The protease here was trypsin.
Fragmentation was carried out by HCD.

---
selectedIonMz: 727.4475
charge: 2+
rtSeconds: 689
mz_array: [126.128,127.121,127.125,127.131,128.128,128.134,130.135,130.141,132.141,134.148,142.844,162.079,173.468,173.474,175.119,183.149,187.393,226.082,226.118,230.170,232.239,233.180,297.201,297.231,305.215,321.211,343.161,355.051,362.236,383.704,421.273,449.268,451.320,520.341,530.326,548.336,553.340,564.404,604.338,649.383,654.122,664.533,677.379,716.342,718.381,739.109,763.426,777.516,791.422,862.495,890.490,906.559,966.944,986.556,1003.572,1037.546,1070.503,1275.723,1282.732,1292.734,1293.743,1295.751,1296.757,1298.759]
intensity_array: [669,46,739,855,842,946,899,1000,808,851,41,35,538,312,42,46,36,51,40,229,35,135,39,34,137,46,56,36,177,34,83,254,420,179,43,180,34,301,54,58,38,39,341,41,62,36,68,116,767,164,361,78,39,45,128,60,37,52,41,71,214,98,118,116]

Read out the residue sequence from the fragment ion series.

The precursor m/z of 727.4475 at charge 2+ translates to a neutral mass of 1452.880 Da.

The y ladder begins at 19.018 (water plus a proton) and is read from the C-terminus:
y1 451.320: +432.302 = K(+304.21)
y2 564.404: +113.084 = L/I
y4 777.516: +213.112 = a gap, perhaps G + R, or N + V
y5 906.559: +129.043 = E
The whole peptide (MH+) lies 547.33 above the last y ion, matching a gap, perhaps R + S, after taking off the terminal +304.21

b ladder, starting at 1.007 for a proton, read from the N-terminus:
b1 362.236: +361.229 = G with the terminal +304.21
b2 449.268: +87.032 = S
b3 548.336: +99.068 = V
b4 677.379: +129.043 = E
b5 791.422: +114.043 = N
b6 890.490: +99.068 = V
b7 1003.572: +113.082 = L/I
MH+ - H2O - last b ion: 432.31 = K(+304.21)

Peptide: (itraq8)-GSVENVIK(itraq8) | calculated mass: 1452.876 Da. The steps do not tell L from I, so the letters chosen there are not shown by the ladders.

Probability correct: 99%
Marked peaks: whole tag (305.215) | int VEN (343.161) | b1 (362.236) | a2 (421.273) | b2 (449.268) | y1 (451.320) | a3 (520.341) | b3-H2O (530.326) | b3 (548.336) | y2 (564.404) | a4 (649.383) | b4 (677.379) | a5 (763.426) | y4 (777.516) | b5 (791.422) | a6 (862.495) | b6 (890.490) | y5 (906.559) | b7-NH3 (986.556) | b7 (1003.572)